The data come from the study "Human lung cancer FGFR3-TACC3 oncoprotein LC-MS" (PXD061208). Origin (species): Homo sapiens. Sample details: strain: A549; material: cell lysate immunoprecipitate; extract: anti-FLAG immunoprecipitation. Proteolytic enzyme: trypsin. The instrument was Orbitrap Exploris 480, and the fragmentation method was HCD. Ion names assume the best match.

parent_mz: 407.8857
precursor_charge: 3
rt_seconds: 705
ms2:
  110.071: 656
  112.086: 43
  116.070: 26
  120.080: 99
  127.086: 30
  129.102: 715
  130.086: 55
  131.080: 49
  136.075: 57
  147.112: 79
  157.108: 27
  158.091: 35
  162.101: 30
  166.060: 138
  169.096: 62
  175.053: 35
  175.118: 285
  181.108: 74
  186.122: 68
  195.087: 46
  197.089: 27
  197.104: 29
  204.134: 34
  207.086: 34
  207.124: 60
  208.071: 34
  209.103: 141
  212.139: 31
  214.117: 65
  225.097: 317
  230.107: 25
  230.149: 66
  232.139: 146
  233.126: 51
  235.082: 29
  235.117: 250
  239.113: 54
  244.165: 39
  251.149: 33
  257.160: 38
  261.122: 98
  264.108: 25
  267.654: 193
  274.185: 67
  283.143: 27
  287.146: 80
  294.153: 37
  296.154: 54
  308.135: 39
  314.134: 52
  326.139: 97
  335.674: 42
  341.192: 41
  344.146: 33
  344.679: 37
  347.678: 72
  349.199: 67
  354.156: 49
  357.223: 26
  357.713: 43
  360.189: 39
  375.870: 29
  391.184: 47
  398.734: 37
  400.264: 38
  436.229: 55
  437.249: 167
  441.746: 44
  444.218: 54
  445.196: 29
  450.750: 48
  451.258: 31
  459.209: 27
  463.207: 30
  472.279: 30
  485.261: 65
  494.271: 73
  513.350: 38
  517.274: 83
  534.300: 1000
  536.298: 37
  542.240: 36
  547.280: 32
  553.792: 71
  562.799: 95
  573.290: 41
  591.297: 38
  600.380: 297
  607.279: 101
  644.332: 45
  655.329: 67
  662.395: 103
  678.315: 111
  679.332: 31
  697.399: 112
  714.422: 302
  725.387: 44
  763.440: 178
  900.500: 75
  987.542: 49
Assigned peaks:
y1 +R	175.12
y2 +V	274.19
y3 +Y	437.25
y4 +P	534.30
y4²⁺	267.65
y5 +K	662.40
y6 +T	763.44
y7 +H	900.50
y7²⁺	450.75
y8²⁺ +S	494.27
y9²⁺ +H	562.80
b2 +PH	235.12
b4 +SH	459.21
b4²⁺	230.11
b6²⁺ +TK	344.68
y1-H2O	157.11
y1-NH3	158.09
y2-NH3	257.16
y4-NH3	517.27
y7-H2O²⁺	441.75
y8-H2O²⁺	485.26
y9-H2O²⁺	553.79
b5-H2O	542.24
b6-H2O²⁺	335.67
a2	207.12
a3	294.15
internal-HS-CO	197.10
internal-HS-H2O	207.09
internal-TK-H2O	212.14
internal-HS	225.10
internal-TK	230.15
internal-PY-CO	233.13
internal-HT	239.11
internal-PY	261.12
internal-PYV	360.19
imm H	110.07
imm R-NH3	112.09
imm Y	136.08
Interpretation: PHSHTKPYVR
Estimated confidence: high, 99%
Other possibilities: none
Modifications: none | Monoisotopic mass: 1220.6414 Da | Error: -5.0 ppm | Share of listed intensity explained: 51% | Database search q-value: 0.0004 | Neutral mass: 1220.635 Da | Termini: one end was not made by the enzyme